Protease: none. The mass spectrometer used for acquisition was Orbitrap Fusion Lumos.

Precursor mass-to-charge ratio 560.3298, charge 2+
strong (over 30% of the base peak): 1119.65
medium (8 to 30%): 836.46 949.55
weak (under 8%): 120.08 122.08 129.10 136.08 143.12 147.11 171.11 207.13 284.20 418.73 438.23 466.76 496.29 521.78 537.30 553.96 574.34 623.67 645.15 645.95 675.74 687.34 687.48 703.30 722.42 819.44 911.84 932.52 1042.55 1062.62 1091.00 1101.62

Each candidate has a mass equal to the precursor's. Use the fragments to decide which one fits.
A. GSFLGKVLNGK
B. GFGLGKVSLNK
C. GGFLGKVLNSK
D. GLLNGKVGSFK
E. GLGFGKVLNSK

Final answer: D, GLLNGKVGSFK.

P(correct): 0.99
Fragment matches:
y1	147.11
y4	438.23
y5	537.30
y7	722.42
y8	836.46
y8^2+	418.73
y9	949.55
y10	1062.62
b2	171.11
b3	284.20
y1-18	129.10
y8-17	819.44
y9-17	932.52
y9-17^2+	466.76
a2	143.12
prec	1119.65
Imm-F	120.08